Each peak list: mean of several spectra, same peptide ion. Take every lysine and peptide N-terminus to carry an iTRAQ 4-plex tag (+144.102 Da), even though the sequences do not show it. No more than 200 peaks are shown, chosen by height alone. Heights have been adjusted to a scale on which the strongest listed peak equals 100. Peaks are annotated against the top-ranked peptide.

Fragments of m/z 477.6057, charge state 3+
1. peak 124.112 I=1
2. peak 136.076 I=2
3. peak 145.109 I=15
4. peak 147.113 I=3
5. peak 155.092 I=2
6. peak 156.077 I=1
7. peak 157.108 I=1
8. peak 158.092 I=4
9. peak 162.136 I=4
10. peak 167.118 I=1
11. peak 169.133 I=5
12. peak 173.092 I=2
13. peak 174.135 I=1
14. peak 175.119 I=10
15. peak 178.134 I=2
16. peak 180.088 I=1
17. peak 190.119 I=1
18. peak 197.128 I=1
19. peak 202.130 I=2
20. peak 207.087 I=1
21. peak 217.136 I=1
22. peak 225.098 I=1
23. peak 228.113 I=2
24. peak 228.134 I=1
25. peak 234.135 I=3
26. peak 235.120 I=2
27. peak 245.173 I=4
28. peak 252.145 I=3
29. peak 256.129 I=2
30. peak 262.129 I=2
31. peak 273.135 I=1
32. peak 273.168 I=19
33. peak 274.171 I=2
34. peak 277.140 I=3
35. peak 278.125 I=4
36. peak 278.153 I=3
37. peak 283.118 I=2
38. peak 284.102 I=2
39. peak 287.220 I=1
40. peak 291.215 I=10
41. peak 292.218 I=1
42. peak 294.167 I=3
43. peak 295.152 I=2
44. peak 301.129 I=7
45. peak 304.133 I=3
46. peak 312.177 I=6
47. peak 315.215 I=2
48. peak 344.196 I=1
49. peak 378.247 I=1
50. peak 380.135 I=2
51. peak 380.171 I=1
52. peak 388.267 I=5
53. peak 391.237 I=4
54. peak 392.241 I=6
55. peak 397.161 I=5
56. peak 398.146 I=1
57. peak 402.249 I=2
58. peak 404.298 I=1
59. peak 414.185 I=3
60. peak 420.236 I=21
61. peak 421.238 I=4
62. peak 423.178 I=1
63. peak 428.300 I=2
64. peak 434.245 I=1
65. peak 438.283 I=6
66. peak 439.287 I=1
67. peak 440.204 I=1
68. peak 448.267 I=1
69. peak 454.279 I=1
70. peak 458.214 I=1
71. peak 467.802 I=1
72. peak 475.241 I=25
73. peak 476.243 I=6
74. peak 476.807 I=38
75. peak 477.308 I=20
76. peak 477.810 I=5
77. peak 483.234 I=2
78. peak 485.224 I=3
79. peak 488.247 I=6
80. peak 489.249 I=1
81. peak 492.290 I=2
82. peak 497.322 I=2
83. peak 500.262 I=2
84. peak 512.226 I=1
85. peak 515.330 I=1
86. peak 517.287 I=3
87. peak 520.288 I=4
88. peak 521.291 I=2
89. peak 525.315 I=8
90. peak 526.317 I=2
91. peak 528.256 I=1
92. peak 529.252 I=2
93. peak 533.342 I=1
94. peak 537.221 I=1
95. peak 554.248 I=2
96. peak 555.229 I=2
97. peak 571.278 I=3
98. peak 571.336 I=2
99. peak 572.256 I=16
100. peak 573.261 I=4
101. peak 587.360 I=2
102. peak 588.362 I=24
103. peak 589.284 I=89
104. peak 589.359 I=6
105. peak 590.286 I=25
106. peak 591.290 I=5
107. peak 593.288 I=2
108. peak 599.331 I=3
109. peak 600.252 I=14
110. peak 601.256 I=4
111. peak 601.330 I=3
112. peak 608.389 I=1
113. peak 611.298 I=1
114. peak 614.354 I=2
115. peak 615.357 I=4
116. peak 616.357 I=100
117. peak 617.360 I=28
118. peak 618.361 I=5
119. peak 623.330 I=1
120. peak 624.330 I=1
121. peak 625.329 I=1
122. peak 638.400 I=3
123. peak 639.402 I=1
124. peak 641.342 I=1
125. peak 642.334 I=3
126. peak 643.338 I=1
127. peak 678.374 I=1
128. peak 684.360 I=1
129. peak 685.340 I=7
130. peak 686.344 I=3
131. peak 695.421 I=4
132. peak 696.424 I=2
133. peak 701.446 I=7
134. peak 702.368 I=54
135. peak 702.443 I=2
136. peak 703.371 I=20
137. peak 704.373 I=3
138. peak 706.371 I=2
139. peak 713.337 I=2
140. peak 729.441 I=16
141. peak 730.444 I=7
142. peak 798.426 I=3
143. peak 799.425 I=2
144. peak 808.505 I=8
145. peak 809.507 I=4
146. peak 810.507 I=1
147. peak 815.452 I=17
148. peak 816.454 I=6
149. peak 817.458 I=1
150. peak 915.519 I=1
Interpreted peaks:
y1 +R: 175.119
y2 +H: 312.177
y3 +Y: 475.241
y4 +N: 589.284
y5 +I: 702.368
y6 +I: 815.452
b1 +Q: 273.168
b2 +F: 420.236
b3 +P: 517.287
b4 +V: 616.357
b5 +I: 729.441
y1-18: 157.108
y1-17: 158.092
y2-18: 294.167
y3-17: 458.214
y4-18: 571.278
y4-17: 572.256
y5-17: 685.340
y6-17: 798.426
b3-17: 500.262
b4-17: 599.331
a1: 245.173
a2: 392.241
a4: 588.362
a5: 701.446
int. PV-28: 169.133
int. PV: 197.128
int. IN: 228.134
int. YH-28: 273.135
int. YH: 301.129
int. FPV: 344.196
int. INYH: 528.256
Imm-Y: 136.076
cleaved tag: 145.109
b1 13C: 274.171
b2 13C: 421.238
y3 13C: 476.243
y4-17 13C: 573.261
a4 13C: 589.359
y4 13C: 590.286
y4 13C2: 591.290
b4 13C: 617.360
b4 13C2: 618.361
y5-17 13C: 686.344
a5 13C: 702.443
y5 13C: 703.371
y5 13C2: 704.373
b5 13C: 730.444
y6-17 13C: 799.425
y6 13C: 816.454
y6 13C2: 817.458
ID: QFPVIINYHR
How sure: 99%
Calculated mass: 1429.7952 Da | Bond coverage: 9 of 9

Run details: Species of origin: Plasmodium falciparum. Fragment ions were generated by HCD.